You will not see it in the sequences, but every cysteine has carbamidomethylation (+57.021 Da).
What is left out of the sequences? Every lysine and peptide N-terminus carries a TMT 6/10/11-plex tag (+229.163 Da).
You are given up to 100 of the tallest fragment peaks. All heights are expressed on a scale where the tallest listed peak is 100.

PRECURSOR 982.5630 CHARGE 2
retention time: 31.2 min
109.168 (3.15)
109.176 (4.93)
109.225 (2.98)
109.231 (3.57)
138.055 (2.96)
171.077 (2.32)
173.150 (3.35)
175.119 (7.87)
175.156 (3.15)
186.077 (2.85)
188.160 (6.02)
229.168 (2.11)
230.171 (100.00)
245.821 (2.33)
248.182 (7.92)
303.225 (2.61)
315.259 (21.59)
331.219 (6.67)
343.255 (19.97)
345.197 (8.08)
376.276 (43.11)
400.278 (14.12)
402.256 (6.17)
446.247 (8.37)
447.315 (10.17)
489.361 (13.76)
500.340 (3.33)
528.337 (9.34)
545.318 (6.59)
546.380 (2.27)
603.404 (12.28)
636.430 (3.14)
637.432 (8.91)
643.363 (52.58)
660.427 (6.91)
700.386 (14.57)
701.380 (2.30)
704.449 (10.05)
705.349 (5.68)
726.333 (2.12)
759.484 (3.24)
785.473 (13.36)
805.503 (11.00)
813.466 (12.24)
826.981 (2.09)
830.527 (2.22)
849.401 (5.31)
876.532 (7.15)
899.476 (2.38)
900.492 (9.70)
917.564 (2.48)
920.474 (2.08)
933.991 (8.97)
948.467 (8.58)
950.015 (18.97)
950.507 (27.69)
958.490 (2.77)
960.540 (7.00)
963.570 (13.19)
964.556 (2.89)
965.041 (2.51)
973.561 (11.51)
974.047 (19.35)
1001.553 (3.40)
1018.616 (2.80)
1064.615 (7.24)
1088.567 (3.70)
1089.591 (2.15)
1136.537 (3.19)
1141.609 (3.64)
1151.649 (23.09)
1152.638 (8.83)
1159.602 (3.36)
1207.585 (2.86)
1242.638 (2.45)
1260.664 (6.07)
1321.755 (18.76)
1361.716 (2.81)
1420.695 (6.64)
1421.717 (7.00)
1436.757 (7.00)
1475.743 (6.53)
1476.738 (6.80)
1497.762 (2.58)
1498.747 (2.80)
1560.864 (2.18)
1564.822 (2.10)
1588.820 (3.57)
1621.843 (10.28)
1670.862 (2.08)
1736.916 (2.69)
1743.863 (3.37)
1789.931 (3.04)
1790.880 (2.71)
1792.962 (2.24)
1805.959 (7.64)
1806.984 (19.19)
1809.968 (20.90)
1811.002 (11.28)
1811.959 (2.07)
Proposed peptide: IGQDGISTSATTNLK
Confidence in the match: 99%
Modifications: only the fixed ones; Molecular formula: C78[13C]8H148N20[15N]2O29; Calculated mass: 1963.0992 Da; Precursor error: +6.2 ppm; Backbone bonds with an ion: 14 of 14; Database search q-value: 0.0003; Species: Homo sapiens
Peak labels:
230.171,intact tag
315.259,a1
343.255,b1
376.276,y1
400.278,b2
489.361,y2
500.340,a3
528.337,b3
603.404,y3
643.363,b4
700.386,b5
704.449,y4
785.473,a6
805.503,y5
813.466,b6
876.532,y6
900.492,b7
963.570,y7
973.561,p-18^2
974.047,p-17^2
1001.553,b8
1064.615,y8
1088.567,b9
1141.609,b10-18
1151.649,y9
1159.602,b10
1242.638,b11-18
1260.664,b11
1321.755,y11
1361.716,b12
1436.757,y12
1475.743,b13
1476.738,b13 M+1
1564.822,y13
1588.820,b14
1621.843,y14

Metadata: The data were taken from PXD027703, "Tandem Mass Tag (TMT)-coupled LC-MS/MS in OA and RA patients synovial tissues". Species sampled: Homo sapiens. Quantitative proteomics comparing synovial tissue from rheumatoid arthritis and osteoarthritis patients undergoing joint replacement. Patient samples were pooled into three groups per disease, TMT-labelled, combined into one multiplex and fractionated by high pH reversed phase; each run is one fraction of the mixed sample. The sample: run type: fraction series; material: synovial tissue; mixed groups: rheumatoid arthritis pools and osteoarthritis pools; extract: high pH reversed-phase peptide fraction. Protein cleavage by trypsin. The instrument was Q Exactive, and the fragmentation method was HCD.